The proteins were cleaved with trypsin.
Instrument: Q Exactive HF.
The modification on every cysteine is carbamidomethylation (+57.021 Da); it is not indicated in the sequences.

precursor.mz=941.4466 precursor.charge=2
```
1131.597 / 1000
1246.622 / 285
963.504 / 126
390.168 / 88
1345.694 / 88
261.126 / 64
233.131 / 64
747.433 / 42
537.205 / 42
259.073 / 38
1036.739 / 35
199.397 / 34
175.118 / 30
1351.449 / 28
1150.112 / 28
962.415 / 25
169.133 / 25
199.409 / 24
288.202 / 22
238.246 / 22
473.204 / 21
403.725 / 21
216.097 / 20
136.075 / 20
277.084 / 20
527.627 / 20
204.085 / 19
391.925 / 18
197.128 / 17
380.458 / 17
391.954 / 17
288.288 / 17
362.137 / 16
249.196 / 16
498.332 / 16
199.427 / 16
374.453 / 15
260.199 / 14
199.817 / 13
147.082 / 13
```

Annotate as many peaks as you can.
y1 at 175.118; y2 at 288.202; y7 at 747.433; y9 at 963.504; y11 at 1131.597; y12 at 1246.622; y13 at 1345.694; b2 at 261.126; b3 at 390.168; b4 at 537.205; b2-64 at 197.128; b4-64 at 473.204; a2 at 233.131; internal-EM(ox)-18 at 259.073; internal-EM(ox) at 277.084; internal-M(ox)VD at 362.137

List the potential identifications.
M(ox)LEM(ox)VDPASETASTVIR (secure)

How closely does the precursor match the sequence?
m/z calculated: 941.4503. Resulting error: -3.9 ppm.